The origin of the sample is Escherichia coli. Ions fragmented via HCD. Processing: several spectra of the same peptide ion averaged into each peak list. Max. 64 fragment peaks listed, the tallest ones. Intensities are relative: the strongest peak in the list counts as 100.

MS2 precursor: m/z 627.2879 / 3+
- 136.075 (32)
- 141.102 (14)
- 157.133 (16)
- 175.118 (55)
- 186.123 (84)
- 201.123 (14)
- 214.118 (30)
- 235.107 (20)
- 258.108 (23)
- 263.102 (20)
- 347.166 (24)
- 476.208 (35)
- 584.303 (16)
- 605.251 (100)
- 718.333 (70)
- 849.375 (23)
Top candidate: NVGEAIADFNMIEEGDR (prob. 99%)
Modified residues: none | Explained intensity: 87% | Organism: Escherichia coli
Assignments:
- 136.075 (32) = unknown
- 141.102 (14) = unknown
- 157.133 (16) = unknown
- 175.118 (55) = y1
- 186.123 (84) = a2
- 201.123 (14) = unknown
- 214.118 (30) = b2
- 235.107 (20) = int DF-CO
- 258.108 (23) = int GEA
- 263.102 (20) = int DF
- 347.166 (24) = y3
- 476.208 (35) = y4
- 584.303 (16) = b6
- 605.251 (100) = y5
- 718.333 (70) = y6
- 849.375 (23) = y7